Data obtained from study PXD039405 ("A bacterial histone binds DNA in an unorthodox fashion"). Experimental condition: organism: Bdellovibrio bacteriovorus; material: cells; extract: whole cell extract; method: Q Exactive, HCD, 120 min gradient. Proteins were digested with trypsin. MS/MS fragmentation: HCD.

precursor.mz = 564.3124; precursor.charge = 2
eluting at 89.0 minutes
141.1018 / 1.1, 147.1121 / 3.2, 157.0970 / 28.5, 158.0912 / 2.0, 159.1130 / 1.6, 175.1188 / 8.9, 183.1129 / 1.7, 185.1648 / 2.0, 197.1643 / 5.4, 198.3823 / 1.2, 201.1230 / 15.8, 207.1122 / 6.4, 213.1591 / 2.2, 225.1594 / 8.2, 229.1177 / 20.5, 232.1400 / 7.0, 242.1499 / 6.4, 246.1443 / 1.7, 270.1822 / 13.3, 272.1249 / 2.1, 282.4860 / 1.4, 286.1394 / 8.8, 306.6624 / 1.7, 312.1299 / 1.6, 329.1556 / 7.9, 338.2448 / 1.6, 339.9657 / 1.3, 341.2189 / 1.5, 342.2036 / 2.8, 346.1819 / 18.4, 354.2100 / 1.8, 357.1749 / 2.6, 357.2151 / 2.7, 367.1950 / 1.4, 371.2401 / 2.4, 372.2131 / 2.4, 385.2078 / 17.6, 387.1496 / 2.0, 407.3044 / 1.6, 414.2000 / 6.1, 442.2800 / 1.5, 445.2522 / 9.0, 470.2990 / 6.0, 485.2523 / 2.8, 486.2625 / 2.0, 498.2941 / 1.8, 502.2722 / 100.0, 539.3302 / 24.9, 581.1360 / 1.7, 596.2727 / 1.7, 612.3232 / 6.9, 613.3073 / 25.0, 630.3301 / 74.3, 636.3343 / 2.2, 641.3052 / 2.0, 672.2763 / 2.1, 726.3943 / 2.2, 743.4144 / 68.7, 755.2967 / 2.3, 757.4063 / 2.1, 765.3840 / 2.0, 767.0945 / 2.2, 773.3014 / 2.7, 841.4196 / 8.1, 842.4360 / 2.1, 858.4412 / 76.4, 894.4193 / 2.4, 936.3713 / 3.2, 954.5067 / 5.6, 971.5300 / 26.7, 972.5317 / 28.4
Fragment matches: y1 +R 175.1188, y2 +G 232.1400, y3 +N 346.1819, y4 +V 445.2522, y5 +G 502.2722, y6 +Q 630.3301, y7 +L 743.4144, y7++ 372.2131, y8 +D 858.4412, y9 +L 971.5300, y9++ 486.2625, b2 +GV 157.0970, b3 +L 270.1822, b4 +D 385.2078, b5 +L 498.2941, y1-NH3 158.0912, y3-NH3 329.1556, y6-NH3 613.3073, y7-NH3 726.3943, y8-NH3 841.4196, y9-NH3 954.5067, b4-H2O 367.1950, a4 357.2151, a5 470.2990, internal VL-CO 185.1648, internal LD-CO 201.1230, internal VL 213.1591, internal LD 229.1177, internal LQ 242.1499, internal LDL 342.2036, internal DLQ 357.1749, internal DLQG 414.2000, y9 isotope 972.5317
Rank 1: GVLDLQGVNGR
Chance of being right: 99%
PTMs: none
Molecular formula: C47H82N16O16
Mass error: +0.7 ppm
Bonds covered: 9 of 10
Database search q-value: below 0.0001
Organism: Bdellovibrio bacteriovorus
Residues whose order the peaks leave open: G1-V2